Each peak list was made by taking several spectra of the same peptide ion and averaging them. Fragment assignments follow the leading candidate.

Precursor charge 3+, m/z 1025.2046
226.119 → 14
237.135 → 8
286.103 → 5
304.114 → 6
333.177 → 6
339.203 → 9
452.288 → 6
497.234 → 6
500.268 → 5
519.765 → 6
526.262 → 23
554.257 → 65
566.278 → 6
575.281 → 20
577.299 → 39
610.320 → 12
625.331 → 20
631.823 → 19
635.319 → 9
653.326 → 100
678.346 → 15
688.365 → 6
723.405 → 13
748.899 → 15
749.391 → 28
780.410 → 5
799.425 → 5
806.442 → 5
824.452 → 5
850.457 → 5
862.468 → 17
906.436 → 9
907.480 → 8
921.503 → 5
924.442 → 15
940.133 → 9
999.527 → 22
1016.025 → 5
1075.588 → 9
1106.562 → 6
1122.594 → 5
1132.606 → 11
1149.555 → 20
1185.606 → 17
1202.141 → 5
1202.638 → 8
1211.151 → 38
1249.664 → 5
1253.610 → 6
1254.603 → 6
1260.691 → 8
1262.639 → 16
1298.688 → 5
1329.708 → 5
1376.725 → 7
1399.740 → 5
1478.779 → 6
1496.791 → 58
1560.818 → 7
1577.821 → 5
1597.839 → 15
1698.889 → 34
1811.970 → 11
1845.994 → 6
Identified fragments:
y3 +EGK	333.177
y5 +PF	577.299
y6 +T	678.346
y7 +A	749.391
y8 +L	862.468
y9 +H	999.527
y9++	500.268
y10 +W	1185.606
y11 +L	1298.688
y12 +T	1399.740
y13 +P	1496.791
y13++	748.899
y14 +T	1597.839
y14++	799.425
y15 +T	1698.889
y16 +I	1811.970
y19++ +PQL	1075.588
y22++ +PSS	1211.151
y23++ +V	1260.691
b3 +SSE	304.114
b5 +LH	554.257
b6 +V	653.326
b9 +PSS	924.442
b11 +PQ	1149.555
b11++	575.281
b12 +L	1262.639
b12++	631.823
b13++ +I	688.365
b15 +TT	1577.821
y13-H2O	1478.779
y22-H2O++	1202.141
y22-NH3++	1202.638
b3-H2O	286.103
b6-H2O	635.319
b9-H2O	906.436
b11-H2O++	566.278
b15-H2O++	780.410
a5	526.262
a6	625.331
internal PQ	226.119
internal HV	237.135
internal PQL	339.203
internal PQLI	452.288
internal PSSPQ	497.234
internal PSSPQL	610.320
Call: SSELHVPSSPQLITTPTLWHLATPFEGK - near certain
Formula: C141H217N35O42
Calculated mass: 3072.5920 Da
Explained intensity: 86%
Order not fixed by the main ion series: S1-E3, L4-H5, P7-S9, P10-Q11, P24-F25, E26-K28

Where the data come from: Biological source: Escherichia coli. The technique used to fragment the peptides was HCD.